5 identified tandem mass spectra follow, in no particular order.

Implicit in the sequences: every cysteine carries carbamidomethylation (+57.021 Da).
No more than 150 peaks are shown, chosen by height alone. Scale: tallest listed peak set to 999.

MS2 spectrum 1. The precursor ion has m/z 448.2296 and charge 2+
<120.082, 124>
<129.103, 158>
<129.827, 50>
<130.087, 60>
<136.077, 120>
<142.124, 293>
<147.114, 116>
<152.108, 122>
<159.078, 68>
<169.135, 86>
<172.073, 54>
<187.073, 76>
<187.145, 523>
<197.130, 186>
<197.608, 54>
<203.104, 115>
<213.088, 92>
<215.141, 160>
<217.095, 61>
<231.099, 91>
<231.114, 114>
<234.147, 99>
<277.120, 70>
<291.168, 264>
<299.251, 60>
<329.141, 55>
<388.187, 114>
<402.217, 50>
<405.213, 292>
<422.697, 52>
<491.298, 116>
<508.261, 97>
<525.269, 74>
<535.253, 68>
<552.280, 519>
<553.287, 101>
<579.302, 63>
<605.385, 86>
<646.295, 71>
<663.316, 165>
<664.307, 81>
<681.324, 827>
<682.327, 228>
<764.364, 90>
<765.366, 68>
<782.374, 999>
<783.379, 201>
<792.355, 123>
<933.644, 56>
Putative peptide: LTEFNGSK
Conf.: secure
Also possible: n/a
Fragment annotation: y(1) = 147.114, y(2) = 234.147, y(3) = 291.168, y(4) = 405.213, y(5) = 552.280, y(6) = 681.324, y(7) = 782.374, b(2) = 215.141, y(1)-H2O = 129.103, y(1)-NH3 = 130.087, y(4)-NH3 = 388.187, y(5)-NH3 = 535.253, y(6)-H2O = 663.316, y(7)-H2O = 764.364, b(2)-H2O = 197.130, a(2) = 187.145, internal-NG = 172.073, internal-TE-CO = 203.104, internal-TE-H2O = 213.088, internal-TE = 231.099, internal-EF = 277.120, immonium F = 120.082, y(5) M+1 = 553.287, y(6) M+1 = 682.327, y(7)-H2O M+1 = 765.366, y(7) M+1 = 783.379

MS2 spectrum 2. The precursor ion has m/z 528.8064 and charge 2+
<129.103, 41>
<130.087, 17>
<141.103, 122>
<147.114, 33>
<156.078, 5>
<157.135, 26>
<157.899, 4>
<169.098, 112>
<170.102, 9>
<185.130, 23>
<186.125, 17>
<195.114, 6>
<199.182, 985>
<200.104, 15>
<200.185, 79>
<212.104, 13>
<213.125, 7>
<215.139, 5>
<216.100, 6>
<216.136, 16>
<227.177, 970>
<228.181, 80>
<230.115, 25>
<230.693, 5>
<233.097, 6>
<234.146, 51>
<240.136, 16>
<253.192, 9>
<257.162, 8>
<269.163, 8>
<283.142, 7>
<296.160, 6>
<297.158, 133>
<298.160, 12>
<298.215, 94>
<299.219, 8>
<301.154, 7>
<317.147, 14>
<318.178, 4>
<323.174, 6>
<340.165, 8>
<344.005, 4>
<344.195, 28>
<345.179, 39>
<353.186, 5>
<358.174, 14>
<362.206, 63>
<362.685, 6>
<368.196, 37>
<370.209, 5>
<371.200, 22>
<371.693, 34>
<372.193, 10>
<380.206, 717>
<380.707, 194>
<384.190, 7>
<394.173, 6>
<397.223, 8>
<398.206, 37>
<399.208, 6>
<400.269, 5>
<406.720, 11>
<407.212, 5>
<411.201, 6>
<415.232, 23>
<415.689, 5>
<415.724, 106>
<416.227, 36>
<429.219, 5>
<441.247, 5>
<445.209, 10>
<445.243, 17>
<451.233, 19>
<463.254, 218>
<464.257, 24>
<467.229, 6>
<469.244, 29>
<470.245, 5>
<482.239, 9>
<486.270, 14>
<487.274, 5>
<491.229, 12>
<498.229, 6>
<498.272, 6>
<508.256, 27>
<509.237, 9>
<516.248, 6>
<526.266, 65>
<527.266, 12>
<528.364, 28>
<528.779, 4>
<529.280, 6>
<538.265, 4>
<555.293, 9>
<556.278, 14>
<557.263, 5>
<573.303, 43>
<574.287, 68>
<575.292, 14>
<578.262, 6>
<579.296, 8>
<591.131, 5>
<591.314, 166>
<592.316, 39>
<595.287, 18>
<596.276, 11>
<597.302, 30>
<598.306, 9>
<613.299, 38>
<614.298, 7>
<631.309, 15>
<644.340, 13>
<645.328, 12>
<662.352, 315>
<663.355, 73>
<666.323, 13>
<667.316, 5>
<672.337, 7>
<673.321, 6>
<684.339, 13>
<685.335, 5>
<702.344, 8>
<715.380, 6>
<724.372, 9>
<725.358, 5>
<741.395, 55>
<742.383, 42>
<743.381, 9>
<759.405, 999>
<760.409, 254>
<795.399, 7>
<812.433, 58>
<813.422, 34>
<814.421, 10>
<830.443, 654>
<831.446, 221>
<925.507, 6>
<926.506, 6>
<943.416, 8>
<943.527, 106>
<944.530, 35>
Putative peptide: ILAPAQTQSK
Conf.: secure
Also possible: n/a
Fragment annotation: y(1) = 147.114, y(2) = 234.146, y(3) = 362.206, y(4) = 463.254, y(5) = 591.314, y(5)++ = 296.160, y(6) = 662.352, y(7) = 759.405, y(7)++ = 380.206, y(8) = 830.443, y(8)++ = 415.724, y(9) = 943.527, b(2) = 227.177, b(3) = 298.215, y(1)-H2O = 129.103, y(1)-NH3 = 130.087, y(2)-H2O = 216.136, y(3)-H2O = 344.195, y(3)-NH3 = 345.179, y(4)-H2O = 445.243, y(5)-H2O = 573.303, y(5)-NH3 = 574.287, y(6)-H2O = 644.340, y(6)-NH3 = 645.328, y(7)-H2O = 741.395, y(7)-NH3 = 742.383, y(7)-H2O++ = 371.200, y(7)-NH3++ = 371.693, y(8)-H2O = 812.433, y(8)-NH3 = 813.422, y(8)-H2O++ = 406.720, y(8)-NH3++ = 407.212, y(9)-NH3 = 926.506, a(2) = 199.182, internal-AP-CO = 141.103, internal-LA-CO = 157.135, internal-AP = 169.098, internal-LA = 185.130, internal-AQ = 200.104, internal-QT-H2O = 212.104, internal-QS = 216.100, internal-QT = 230.115, internal-APA = 240.136, internal-AQT-H2O = 283.142, internal-PAQ = 297.158, internal-AQT = 301.154, internal-TQS = 317.147, internal-QTQ-H2O = 340.165, internal-QTQ = 358.174, internal-APAQ = 368.196, internal-PAQT = 398.206, internal-QTQS = 445.209, internal-PAQTQ = 526.266, internal-PAQTQS = 613.299, internal-AP M+1 = 170.102, a(2) M+1 = 200.185, b(2) M+1 = 228.181, internal-PAQ M+1 = 298.160, b(3) M+1 = 299.219, y(7)-NH3++ M+1 = 372.193, y(7)++ M+1 = 380.707, internal-PAQT M+1 = 399.208, y(8)++ M+1 = 416.227, y(4) M+1 = 464.257, internal-PAQTQ M+1 = 527.266, y(5)-NH3 M+1 = 575.292, y(5) M+1 = 592.316, internal-PAQTQS M+1 = 614.298, y(6) M+1 = 663.355, y(7)-NH3 M+1 = 743.381, y(7) M+1 = 760.409, y(8)-NH3 M+1 = 814.421, y(8) M+1 = 831.446, y(9) M+1 = 944.530

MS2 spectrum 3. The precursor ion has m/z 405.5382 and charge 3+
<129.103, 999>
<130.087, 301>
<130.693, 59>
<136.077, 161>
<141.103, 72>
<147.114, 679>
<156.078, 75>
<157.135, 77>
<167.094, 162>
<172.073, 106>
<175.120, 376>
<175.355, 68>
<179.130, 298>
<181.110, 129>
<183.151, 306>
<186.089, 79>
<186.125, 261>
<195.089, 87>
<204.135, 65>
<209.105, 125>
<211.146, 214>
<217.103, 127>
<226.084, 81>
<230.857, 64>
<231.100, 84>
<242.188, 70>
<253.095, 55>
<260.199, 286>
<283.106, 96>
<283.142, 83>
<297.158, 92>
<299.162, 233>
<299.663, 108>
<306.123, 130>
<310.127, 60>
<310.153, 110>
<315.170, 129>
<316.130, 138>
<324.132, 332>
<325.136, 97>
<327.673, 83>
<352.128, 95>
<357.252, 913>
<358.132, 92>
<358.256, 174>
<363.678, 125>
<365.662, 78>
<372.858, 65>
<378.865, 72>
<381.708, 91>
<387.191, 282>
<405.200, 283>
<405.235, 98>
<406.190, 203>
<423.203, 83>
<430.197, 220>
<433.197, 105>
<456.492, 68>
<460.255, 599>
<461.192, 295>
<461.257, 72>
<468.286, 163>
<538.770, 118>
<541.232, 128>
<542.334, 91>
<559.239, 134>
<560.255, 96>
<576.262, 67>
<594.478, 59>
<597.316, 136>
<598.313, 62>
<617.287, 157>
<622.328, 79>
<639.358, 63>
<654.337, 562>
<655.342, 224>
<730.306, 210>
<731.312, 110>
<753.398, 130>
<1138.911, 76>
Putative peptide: GKEDENGQPLK
Conf.: secure
Also possible: n/a
Fragment annotation: y(1) = 147.114, y(2) = 260.199, y(3) = 357.252, y(3)++ = 179.130, y(5) = 542.334, b(2) = 186.125, b(3) = 315.170, b(4) = 430.197, b(5) = 559.239, b(7) = 730.306, y(1)-H2O = 129.103, y(1)-NH3 = 130.087, y(2)-H2O = 242.188, y(4)-NH3 = 468.286, y(6)-NH3 = 639.358, b(3)-H2O = 297.158, b(5)-H2O = 541.232, internal-GQP = 283.142, y(3) M+1 = 358.256, b(7) M+1 = 731.312

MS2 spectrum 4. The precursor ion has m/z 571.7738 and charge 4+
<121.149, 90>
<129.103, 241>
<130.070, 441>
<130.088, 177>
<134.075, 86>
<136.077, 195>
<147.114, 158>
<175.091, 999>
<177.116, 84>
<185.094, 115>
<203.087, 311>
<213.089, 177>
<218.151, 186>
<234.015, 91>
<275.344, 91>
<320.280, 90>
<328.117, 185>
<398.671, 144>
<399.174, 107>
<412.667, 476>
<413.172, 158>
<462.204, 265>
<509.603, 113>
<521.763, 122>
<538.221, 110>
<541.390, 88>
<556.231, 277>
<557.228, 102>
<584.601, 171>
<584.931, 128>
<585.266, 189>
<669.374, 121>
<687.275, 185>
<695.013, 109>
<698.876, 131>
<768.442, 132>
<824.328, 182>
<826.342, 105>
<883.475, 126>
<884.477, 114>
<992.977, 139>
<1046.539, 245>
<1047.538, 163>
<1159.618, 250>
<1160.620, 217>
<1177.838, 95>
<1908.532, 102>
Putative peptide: MAPDDLDMHVIYDVSHNIAK
Conf.: secure
Also possible: n/a
Fragment annotation: y(1) = 147.114, y(2) = 218.151, y(6) = 669.374, y(7) = 768.442, y(8) = 883.475, y(9) = 1046.539, y(10) = 1159.618, y(13)+++ = 509.603, y(17)++ = 992.977, b(2) = 203.087, y(1)-H2O = 129.103, y(1)-NH3 = 130.088, a(2) = 175.091, internal-PD-CO = 185.094, internal-PD = 213.089, internal-PDD = 328.117, internal-PDDLD = 556.231, internal-PDDLDM = 687.275, immonium Y = 136.077, y(8) M+1 = 884.477, y(9) M+1 = 1047.538, y(10) M+1 = 1160.620

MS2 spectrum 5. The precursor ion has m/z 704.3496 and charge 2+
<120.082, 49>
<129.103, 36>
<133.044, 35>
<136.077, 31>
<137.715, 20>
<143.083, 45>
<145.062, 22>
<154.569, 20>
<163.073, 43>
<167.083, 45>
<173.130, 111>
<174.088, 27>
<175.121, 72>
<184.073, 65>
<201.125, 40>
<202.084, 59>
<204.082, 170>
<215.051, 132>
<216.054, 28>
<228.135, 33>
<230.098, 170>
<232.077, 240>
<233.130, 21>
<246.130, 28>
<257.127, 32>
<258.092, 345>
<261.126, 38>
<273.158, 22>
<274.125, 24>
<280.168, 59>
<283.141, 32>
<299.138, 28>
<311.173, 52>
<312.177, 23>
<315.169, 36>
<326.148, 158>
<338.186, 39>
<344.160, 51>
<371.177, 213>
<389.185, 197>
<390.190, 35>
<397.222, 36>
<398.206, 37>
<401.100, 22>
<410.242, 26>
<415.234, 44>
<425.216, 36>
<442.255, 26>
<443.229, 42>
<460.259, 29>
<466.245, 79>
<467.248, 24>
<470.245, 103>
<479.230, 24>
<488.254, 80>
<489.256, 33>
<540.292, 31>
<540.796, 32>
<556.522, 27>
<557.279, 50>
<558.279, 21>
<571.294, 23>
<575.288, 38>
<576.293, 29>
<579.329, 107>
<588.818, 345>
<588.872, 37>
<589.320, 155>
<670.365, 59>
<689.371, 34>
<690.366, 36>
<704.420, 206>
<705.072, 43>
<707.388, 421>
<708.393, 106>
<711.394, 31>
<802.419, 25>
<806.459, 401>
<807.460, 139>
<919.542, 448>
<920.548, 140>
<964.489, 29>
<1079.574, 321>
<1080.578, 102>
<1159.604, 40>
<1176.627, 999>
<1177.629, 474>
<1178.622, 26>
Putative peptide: ACPCLVQIQYR
Conf.: secure
Also possible: n/a
Fragment annotation: y(1) = 175.121, y(2) = 338.186, y(3) = 466.245, y(4) = 579.329, y(5) = 707.388, y(6) = 806.459, y(7) = 919.542, y(8) = 1079.574, y(8)++ = 540.292, y(9) = 1176.627, y(9)++ = 588.818, b(2) = 232.077, y(5)-NH3 = 690.366, y(9)-NH3 = 1159.604, a(2) = 204.082, internal-VQ = 228.135, internal-CP-CO = 230.098, internal-CL-CO = 246.130, internal-CP = 258.092, internal-CL = 274.125, internal-PCL = 371.177, internal-PCLV = 470.245, internal-PCLVQI = 711.394, immonium C(cam) = 133.044, immonium Y = 136.077, y(3) M+1 = 467.248, y(8)++ M+1 = 540.796, y(9)++ M+1 = 589.320, y(5) M+1 = 708.393, y(6) M+1 = 807.460, y(7) M+1 = 920.548, y(8) M+1 = 1080.578, y(9) M+1 = 1177.629, y(9) M+2 = 1178.622

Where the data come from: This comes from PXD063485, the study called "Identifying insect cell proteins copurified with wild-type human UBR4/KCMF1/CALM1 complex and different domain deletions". Taxon: Trichoplusia ni. Conditions of this sample: strain: High Five cells; material: purified recombinant human UBR4/KCMF1/CALM1 complex with copurified insect proteins; extract: HisTrap affinity and size-exclusion purification. enzyme=trypsin. The measurements used Orbitrap Exploris 480 as the mass spectrometer and HCD for fragmentation.